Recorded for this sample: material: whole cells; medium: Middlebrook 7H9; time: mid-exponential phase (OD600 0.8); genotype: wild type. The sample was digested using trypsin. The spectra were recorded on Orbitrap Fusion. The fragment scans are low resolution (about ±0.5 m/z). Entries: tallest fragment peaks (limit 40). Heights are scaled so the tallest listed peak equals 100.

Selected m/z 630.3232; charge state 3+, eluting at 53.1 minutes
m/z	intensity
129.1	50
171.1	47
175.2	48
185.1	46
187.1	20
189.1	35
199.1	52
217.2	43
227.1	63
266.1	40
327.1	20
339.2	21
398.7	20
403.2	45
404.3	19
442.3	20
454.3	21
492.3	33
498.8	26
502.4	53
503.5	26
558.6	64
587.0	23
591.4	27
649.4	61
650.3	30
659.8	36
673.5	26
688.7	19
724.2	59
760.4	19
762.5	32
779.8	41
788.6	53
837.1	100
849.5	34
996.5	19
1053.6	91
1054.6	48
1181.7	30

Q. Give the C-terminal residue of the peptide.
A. R (arginine).

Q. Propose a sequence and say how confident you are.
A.
  TDPEAGHKGFSLFVVER [99%]

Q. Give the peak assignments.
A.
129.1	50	?
171.1	47	?
175.2	48	y1
185.1	46	?
187.1	20	?
189.1	35	a2
199.1	52	b2-H2O
217.2	43	b2
227.1	63	?
266.1	40	?
327.1	20	?
339.2	21	?
398.7	20	?
403.2	45	y3
404.3	19	?
442.3	20	?
454.3	21	?
492.3	33	?
498.8	26	y8(2+)
502.4	53	y4
503.5	26	?
558.6	64	y15(3+)
587.0	23	?
591.4	27	y10(2+)
649.4	61	y5
650.3	30	y5 iso1
659.8	36	y11(2+)
673.5	26	?
688.7	19	y12(2+)
724.2	59	y13(2+)
760.4	19	?
762.5	32	y6
779.8	41	?
788.6	53	y14(2+)
837.1	100	y15(2+)
849.5	34	y7
996.5	19	y8
1053.6	91	y9
1054.6	48	y9 iso1
1181.7	30	y10

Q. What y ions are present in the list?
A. y1, y3, y4, y5, y6, y7, y8, y9, y10, y11, y12, y13, y14 and y15.